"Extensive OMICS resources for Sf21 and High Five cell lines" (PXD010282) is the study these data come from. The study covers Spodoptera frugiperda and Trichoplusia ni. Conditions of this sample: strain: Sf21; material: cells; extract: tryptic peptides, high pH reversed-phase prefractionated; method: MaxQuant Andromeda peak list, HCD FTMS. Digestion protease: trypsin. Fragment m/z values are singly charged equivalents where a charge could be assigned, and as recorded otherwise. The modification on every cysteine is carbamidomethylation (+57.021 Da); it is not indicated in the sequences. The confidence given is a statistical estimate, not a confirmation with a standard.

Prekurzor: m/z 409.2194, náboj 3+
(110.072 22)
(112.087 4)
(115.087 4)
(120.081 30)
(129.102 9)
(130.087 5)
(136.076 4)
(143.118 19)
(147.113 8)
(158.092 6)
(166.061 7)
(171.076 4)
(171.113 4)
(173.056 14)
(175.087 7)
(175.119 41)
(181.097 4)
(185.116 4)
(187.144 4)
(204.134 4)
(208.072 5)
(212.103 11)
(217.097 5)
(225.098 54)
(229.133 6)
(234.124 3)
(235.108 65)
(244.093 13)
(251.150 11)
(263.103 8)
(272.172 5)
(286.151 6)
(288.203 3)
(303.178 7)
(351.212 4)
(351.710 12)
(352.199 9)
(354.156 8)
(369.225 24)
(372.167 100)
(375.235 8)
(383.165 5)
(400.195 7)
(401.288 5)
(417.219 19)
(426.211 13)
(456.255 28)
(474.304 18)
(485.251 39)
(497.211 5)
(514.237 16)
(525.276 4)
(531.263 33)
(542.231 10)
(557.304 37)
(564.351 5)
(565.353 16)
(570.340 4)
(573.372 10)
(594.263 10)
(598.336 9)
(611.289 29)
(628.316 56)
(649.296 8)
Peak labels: y1 +R = 175.119 | y2 +Q = 303.178 | y3 +N = 417.219 | y4 +N = 531.263 | y5 +P = 628.316 | b2 +SH = 225.098 | b3 +F = 372.167 | b4 +L = 485.251 | b5 +L = 598.336 | y1-NH3 = 158.092 | y2-NH3 = 286.151 | y3-NH3 = 400.195 | y4-NH3 = 514.237 | y5-NH3 = 611.289 | b3-H2O = 354.156 | b4-H2O++ = 234.124 | a5 = 570.340 | int. PN = 212.103 | Imm-H = 110.072 | Imm-R-NH3 = 112.087 | Imm-F = 120.081
Interpretation: SHFLLPNNQR
Confidence: 99%
Modified residues: none | Molecular formula: C54H84N18O15 | Calculated monoisotopic mass: 1224.6364 Da | Precursor mass error: +0.0 ppm | Intensity explained: 53% | Cleavages seen: 8 of 9 | Observed mass: 1224.636 Da | Residues whose order the peaks leave open: S1-H2